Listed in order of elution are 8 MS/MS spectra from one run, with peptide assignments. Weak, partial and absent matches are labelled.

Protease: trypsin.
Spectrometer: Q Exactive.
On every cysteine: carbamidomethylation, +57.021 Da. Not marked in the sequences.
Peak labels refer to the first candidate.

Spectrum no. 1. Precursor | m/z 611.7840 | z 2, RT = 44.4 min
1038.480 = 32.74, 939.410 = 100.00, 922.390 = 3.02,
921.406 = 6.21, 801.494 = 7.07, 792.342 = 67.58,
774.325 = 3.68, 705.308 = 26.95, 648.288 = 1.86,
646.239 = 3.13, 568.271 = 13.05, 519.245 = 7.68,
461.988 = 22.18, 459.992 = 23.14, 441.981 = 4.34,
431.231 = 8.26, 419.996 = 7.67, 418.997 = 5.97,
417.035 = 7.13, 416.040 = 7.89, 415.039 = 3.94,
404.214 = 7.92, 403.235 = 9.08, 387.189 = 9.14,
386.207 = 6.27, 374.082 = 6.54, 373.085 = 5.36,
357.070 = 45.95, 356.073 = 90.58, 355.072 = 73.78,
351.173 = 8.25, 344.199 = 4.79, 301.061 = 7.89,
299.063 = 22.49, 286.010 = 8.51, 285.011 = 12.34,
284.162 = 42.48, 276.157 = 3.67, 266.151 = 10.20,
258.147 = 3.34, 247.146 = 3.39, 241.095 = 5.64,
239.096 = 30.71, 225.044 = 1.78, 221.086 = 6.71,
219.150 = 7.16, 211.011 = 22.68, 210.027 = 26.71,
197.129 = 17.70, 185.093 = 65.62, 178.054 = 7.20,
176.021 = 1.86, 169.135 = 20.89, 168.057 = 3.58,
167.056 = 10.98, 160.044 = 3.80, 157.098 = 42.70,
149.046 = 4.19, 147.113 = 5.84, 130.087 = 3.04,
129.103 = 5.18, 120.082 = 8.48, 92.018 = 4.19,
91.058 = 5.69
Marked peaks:
| m/z | ion |
|---|---|
| 147.113 | y1 +K |
| 276.157 | y2 +E |
| 404.214 | y3 +Q |
| 519.245 | y4 +D |
| 648.288 | y5 +E |
| 705.308 | y6 +G |
| 792.342 | y7 +S |
| 939.410 | y8 +F |
| 1038.480 | y9 +V |
| 568.271 | y10^2+ +P |
| 185.093 | b2 +SP |
| 284.162 | b3 +V |
| 431.231 | b4 +F |
| 129.103 | y1-H2O |
| 130.087 | y1-NH3 |
| 258.147 | y2-H2O |
| 386.207 | y3-H2O |
| 387.189 | y3-NH3 |
| 774.325 | y7-H2O |
| 921.406 | y8-H2O |
| 922.390 | y8-NH3 |
| 266.151 | b3-H2O |
| 157.098 | a2 |
| 403.235 | a4 |
| 169.135 | PV-CO internal |
| 197.129 | PV internal |
| 219.150 | VF-CO internal |
| 247.146 | VF internal |
| 344.199 | PVF internal |
| 120.082 | immonium F |
Putative IDs:
1. SPVFSGEDQEK - 0.99
Molecular formula: C52H79N13O21

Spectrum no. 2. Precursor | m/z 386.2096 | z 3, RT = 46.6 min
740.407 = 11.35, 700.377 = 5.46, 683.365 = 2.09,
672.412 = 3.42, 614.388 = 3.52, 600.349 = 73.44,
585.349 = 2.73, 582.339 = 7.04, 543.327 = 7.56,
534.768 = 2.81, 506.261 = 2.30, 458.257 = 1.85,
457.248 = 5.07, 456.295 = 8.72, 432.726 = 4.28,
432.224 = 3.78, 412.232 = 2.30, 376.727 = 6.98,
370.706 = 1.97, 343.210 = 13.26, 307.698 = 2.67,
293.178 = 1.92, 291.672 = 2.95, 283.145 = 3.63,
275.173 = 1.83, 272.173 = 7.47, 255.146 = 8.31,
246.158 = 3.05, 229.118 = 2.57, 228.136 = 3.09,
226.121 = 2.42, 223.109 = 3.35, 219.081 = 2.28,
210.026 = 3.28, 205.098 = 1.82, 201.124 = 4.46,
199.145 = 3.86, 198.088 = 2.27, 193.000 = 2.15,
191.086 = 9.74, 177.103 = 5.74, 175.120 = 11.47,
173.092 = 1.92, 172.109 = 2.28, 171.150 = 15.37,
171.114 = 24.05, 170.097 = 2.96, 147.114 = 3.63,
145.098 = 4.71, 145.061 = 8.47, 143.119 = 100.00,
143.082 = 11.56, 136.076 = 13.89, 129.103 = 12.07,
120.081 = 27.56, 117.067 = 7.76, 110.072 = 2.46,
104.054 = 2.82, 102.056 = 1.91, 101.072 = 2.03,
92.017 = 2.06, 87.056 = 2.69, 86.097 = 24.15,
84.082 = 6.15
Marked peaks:
| m/z | ion |
|---|---|
| 147.114 | y1 +K |
| 275.173 | y3 +GA |
| 412.232 | y4 +H |
| 582.339 | y6 +GL |
| 291.672 | y6^2+ |
| 740.407 | y8 +GT |
| 370.706 | y8^2+ |
| 199.145 | b2 +VV |
| 129.103 | y1-H2O |
| 201.124 | y2-NH3 |
| 432.726 | b9-H2O^2+ |
| 171.150 | a2 |
| 84.082 | immonium K-NH3 |
| 86.097 | immonium L/I |
| 104.054 | immonium M |
| 110.072 | immonium H |
Putative IDs:
1. VVSMGTGLHGAK - 0.99
Molecular formula: C49H85N15O15S

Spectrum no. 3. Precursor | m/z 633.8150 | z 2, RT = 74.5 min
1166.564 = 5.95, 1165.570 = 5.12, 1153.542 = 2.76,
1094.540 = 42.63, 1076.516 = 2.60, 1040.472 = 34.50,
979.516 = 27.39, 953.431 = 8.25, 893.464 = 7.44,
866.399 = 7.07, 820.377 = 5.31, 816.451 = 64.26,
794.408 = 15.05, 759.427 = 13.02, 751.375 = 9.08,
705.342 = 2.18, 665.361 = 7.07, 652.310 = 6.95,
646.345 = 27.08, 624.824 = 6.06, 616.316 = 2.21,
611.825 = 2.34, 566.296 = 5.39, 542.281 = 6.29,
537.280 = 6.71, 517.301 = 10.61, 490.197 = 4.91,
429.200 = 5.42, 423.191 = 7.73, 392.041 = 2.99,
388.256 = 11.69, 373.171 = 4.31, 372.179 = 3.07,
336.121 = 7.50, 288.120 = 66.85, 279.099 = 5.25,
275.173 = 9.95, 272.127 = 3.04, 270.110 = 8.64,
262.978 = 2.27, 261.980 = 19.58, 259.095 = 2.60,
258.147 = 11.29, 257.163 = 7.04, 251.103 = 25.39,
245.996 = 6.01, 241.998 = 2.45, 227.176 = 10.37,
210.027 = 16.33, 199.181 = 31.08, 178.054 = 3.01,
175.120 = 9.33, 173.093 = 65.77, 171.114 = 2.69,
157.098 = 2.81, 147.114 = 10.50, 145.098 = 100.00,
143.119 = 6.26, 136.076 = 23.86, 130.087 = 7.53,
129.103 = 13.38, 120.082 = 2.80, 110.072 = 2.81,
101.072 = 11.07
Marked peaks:
| m/z | ion |
|---|---|
| 147.114 | y1 +K |
| 275.173 | y2 +Q |
| 388.256 | y3 +L |
| 517.301 | y4 +E |
| 646.345 | y5 +E |
| 759.427 | y6 +I |
| 816.451 | y7 +G |
| 979.516 | y8 +Y |
| 1094.540 | y9 +D |
| 1165.570 | y10 +A |
| 173.093 | b2 +TA |
| 288.120 | b3 +D |
| 129.103 | y1-H2O |
| 130.087 | y1-NH3 |
| 257.163 | y2-H2O |
| 258.147 | y2-NH3 |
| 270.110 | b3-H2O |
| 490.197 | b5-H2O |
| 145.098 | a2 |
| 143.119 | GI-CO internal |
| 171.114 | GI internal |
| 251.103 | DY-CO internal |
| 259.095 | EE internal |
| 279.099 | DY internal |
| 336.121 | DYG internal |
| 372.179 | IEE internal |
| 429.200 | GIEE internal |
| 101.072 | immonium Q |
| 136.076 | immonium Y |
| 1166.564 | y10 isotope |
Putative IDs:
1. TADYGIEELQK - 0.99
Molecular formula: C55H87N13O21

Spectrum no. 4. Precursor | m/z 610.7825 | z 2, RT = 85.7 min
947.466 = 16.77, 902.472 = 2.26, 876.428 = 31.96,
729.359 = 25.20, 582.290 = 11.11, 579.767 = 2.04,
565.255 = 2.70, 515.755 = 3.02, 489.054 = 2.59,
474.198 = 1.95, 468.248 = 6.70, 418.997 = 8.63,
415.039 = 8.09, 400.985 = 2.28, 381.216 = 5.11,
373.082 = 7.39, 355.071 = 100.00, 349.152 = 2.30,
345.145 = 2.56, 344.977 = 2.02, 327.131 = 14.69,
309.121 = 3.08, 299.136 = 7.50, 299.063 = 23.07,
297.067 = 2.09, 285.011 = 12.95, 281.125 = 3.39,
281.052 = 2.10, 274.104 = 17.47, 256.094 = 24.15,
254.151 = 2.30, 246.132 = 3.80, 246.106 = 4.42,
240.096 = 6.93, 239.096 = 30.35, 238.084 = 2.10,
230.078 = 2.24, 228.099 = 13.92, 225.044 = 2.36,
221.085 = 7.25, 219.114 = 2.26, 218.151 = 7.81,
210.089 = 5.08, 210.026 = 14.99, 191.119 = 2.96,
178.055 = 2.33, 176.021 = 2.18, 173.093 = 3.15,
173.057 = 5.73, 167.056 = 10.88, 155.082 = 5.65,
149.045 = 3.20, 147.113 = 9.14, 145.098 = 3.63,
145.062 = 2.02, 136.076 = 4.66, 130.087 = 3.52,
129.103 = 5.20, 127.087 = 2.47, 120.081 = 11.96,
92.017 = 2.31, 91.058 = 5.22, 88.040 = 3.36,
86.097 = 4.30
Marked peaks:
| m/z | ion |
|---|---|
| 147.113 | y1 +K |
| 218.151 | y2 +A |
| 381.216 | y3 +Y |
| 468.248 | y4 +S |
| 582.290 | y5 +N |
| 729.359 | y6 +F |
| 876.428 | y7 +F |
| 947.466 | y8 +A |
| 173.057 | b2 +DG |
| 274.104 | b3 +T |
| 345.145 | b4 +A |
| 129.103 | y1-H2O |
| 130.087 | y1-NH3 |
| 515.755 | y9-H2O^2+ |
| 256.094 | b3-H2O |
| 327.131 | b4-H2O |
| 474.198 | b5-H2O |
| 88.040 | a1 |
| 145.062 | a2 |
| 349.152 | FNS internal |
| 120.081 | immonium F |
| 136.076 | immonium Y |
Putative IDs:
1. DGTAFFNSYAK - 0.99
Molecular formula: C56H77N13O18

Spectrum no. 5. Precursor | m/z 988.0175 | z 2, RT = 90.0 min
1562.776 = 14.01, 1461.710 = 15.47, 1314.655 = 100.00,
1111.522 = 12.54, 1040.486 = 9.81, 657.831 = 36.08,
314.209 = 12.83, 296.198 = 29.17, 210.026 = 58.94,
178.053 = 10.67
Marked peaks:
| m/z | ion |
|---|---|
| 1314.655 | y12 |
| 657.831 | y12^2+ |
| 1461.710 | y13 +F |
| 1562.776 | y14 +T |
| 314.209 | b3 +LVT |
| 296.198 | b3-H2O |
Putative IDs:
1. LVTVTFPENYQASHLAGK - 0.60

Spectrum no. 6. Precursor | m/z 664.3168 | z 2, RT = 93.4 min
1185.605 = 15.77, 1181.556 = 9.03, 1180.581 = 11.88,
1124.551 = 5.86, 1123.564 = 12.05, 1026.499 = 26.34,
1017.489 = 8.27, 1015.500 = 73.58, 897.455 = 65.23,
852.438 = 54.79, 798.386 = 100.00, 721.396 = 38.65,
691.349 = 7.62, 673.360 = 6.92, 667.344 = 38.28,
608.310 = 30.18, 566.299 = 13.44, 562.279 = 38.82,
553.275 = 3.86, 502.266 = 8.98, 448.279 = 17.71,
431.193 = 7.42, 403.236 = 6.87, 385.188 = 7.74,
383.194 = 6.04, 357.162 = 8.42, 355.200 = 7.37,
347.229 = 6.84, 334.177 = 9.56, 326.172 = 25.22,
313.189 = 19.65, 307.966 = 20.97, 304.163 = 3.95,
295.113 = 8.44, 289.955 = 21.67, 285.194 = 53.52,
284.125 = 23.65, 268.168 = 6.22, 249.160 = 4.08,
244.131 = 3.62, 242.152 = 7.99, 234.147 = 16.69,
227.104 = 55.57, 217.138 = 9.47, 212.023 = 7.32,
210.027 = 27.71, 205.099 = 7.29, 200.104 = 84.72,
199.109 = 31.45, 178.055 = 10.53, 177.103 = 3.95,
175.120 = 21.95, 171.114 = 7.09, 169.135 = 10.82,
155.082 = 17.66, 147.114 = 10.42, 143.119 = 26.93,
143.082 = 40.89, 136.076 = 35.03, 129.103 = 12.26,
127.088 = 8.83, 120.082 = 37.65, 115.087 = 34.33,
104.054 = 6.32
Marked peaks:
| m/z | ion |
|---|---|
| 175.120 | y1 +R |
| 304.163 | y2 +E |
| 403.236 | y3 +V |
| 566.299 | y4 +Y |
| 667.344 | y5 +T |
| 334.177 | y5^2+ |
| 798.386 | y6 +M |
| 897.455 | y7 +V |
| 1026.499 | y8 +E |
| 1123.564 | y9 +P |
| 562.279 | y9^2+ |
| 1180.581 | y10 +G |
| 205.099 | b2 +FG |
| 431.193 | b4 +PE |
| 553.275 | y9-H2O^2+ |
| 177.103 | a2 |
| 284.125 | GPE internal |
| 326.172 | PEV internal |
| 383.194 | GPEV internal |
| 104.054 | immonium M |
| 120.082 | immonium F |
| 136.076 | immonium Y |
Putative IDs:
1. FGPEVMTYVER - 0.90
Molecular formula: C60H90N14O18S
Looks chimeric with: AAGLYMICTISK (2+, m/z 664.34): b2 143.082, y1 147.114, b3 200.104, y2 234.147, b4 313.189, y3 347.229, y4 448.279, y5 608.310, y6 721.396, y7 852.438, y8 1015.500, y10 1185.605

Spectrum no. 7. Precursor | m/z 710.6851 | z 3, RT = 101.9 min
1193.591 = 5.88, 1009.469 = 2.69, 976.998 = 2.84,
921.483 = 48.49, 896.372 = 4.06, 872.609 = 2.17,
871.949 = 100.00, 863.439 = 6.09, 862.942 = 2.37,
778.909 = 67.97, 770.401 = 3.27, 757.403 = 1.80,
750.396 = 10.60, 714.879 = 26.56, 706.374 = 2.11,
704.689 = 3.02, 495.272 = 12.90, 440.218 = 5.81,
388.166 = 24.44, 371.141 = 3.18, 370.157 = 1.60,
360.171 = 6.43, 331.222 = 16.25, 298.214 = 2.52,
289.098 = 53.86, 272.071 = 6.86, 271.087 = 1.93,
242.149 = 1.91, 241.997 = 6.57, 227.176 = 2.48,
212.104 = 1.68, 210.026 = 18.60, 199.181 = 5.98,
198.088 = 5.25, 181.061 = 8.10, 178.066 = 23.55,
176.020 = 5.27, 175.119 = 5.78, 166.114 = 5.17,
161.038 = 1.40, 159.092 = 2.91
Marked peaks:
| m/z | ion |
|---|---|
| 175.119 | y1 +R |
| 331.222 | y2 +R |
| 166.114 | y2^2+ |
| 495.272 | y8^2+ |
| 714.879 | y12^2+ |
| 750.396 | y13^2+ +A |
| 778.909 | y14^2+ +G |
| 871.949 | y15^2+ +W |
| 921.483 | y16^2+ +V |
| 289.098 | b2 +CQ |
| 388.166 | b3 +V |
| 862.942 | y15-H2O^2+ |
| 863.439 | y15-NH3^2+ |
| 976.998 | y17-NH3^2+ |
| 271.087 | b2-H2O |
| 272.071 | b2-NH3 |
| 370.157 | b3-H2O |
| 371.141 | b3-NH3 |
| 896.372 | b8-NH3 |
| 1009.469 | b9-NH3 |
| 360.171 | a3 |
| 704.689 | prec-H2O^3+ |
| 212.104 | PN internal |
| 440.218 | PNLD internal |
| 159.092 | immonium W |
Putative IDs:
1. CQVWGAPNLDTTELVDRR - 0.90
Molecular formula: C90H144N28O30S

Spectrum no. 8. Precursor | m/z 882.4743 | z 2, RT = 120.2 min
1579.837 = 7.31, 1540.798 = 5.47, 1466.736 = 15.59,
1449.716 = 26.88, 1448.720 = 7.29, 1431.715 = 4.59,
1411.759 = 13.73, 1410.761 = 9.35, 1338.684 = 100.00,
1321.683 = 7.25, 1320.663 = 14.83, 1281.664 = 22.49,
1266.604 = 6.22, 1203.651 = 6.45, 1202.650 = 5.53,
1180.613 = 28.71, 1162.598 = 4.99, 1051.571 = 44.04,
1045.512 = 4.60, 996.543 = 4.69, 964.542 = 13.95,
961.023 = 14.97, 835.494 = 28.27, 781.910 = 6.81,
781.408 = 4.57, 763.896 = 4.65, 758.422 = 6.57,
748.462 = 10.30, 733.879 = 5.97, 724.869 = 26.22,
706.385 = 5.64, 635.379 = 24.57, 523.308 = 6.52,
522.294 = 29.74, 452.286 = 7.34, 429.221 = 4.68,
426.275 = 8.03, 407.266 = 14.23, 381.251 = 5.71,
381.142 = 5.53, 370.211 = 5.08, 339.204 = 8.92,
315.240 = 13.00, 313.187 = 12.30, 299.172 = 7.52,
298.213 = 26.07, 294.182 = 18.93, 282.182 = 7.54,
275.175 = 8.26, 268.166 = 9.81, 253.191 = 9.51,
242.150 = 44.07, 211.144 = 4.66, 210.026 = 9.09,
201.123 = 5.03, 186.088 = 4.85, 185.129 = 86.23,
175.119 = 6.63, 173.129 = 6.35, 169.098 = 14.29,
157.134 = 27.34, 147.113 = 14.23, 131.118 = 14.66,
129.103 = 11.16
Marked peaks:
| m/z | ion |
|---|---|
| 147.113 | y1 +K |
| 294.182 | y2 +F |
| 407.266 | y3 +L |
| 522.294 | y4 +D |
| 635.379 | y5 +I |
| 748.462 | y6 +I |
| 835.494 | y7 +S |
| 964.542 | y8 +E |
| 1051.571 | y9 +S |
| 1180.613 | y10 +E |
| 1281.664 | y11 +T |
| 1338.684 | y12 +G |
| 1466.736 | y13 +Q |
| 733.879 | y13^2+ |
| 1579.837 | y14 +L |
| 185.129 | b2 +IA |
| 298.213 | b3 +L |
| 426.275 | b4 +Q |
| 129.103 | y1-H2O |
| 1162.598 | y10-H2O |
| 1320.663 | y12-H2O |
| 1448.720 | y13-H2O |
| 1449.716 | y13-NH3 |
| 724.869 | y13-H2O^2+ |
| 781.408 | y14-H2O^2+ |
| 781.910 | y14-NH3^2+ |
| 157.134 | a2 |
| 173.129 | SI-CO internal |
| 186.088 | QG internal |
| 201.123 | SI internal |
| 242.150 | LQ internal |
| 299.172 | LQG internal |
| 313.187 | ALQ internal |
| 370.211 | ALQG internal |
Putative IDs:
1. IALQGTESESIIDLFK - 0.99
Molecular formula: C79H130N18O27